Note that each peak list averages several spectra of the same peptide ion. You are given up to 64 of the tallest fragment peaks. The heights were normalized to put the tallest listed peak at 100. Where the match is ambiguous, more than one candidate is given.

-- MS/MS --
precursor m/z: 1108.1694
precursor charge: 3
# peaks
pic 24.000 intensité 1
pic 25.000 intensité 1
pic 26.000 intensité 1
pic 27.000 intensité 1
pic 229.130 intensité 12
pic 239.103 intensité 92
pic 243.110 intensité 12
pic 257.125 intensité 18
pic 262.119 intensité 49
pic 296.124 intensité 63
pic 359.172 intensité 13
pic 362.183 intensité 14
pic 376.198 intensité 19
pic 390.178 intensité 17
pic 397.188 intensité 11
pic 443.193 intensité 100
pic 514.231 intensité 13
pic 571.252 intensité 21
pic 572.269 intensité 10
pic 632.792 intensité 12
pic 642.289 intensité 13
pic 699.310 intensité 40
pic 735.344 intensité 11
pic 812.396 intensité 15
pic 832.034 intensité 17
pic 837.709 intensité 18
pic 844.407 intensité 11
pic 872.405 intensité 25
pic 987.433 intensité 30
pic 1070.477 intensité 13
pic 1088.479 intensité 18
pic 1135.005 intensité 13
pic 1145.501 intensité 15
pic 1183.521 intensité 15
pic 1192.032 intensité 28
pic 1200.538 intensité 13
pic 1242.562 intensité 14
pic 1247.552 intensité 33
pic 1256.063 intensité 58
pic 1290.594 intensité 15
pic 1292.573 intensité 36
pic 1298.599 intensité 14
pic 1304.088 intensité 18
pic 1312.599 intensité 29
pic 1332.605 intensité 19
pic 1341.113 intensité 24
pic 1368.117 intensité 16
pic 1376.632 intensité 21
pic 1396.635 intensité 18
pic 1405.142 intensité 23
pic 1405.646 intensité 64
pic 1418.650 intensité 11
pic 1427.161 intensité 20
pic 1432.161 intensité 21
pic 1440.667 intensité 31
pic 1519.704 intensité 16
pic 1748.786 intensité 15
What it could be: {"LGWSQYHDTGFINNNGPTHENQLGAGAFGGY": 0.99}
Elemental formula: C148H204N42O47
Backbone bonds with an ion: 19 of 30
Organism: Escherichia coli
Residues the ladder does not order: L1-Y6, N14-H19, G30-Y31
Peak annotations: [(239.103, "y2"), (243.110, "internal-NQ"), (257.125, "internal-GAGA"), (262.119, "internal-FGG"), (296.124, "y3"), (443.193, "y4"), (514.231, "y5"), (571.252, "y6"), (642.289, "y7"), (699.310, "y8"), (735.344, "b6"), (812.396, "y9"), (844.407, "a7"), (872.405, "b7"), (987.433, "b8"), (1070.477, "b19++"), (1088.479, "b9"), (1135.005, "b20++"), (1145.501, "b10"), (1192.032, "b21++"), (1247.552, "b22-NH3++"), (1256.063, "b22++"), (1292.573, "b11"), (1304.088, "b23-NH3++"), (1312.599, "b23++"), (1332.605, "b24-NH3++"), (1341.113, "b24++"), (1368.117, "b25-NH3++"), (1376.632, "b25++"), (1396.635, "b26-NH3++"), (1405.142, "b26++"), (1405.646, "b12"), (1440.667, "b27++"), (1519.704, "b13")]

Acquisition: Taxon: Escherichia coli. Ion dissociation was performed by HCD.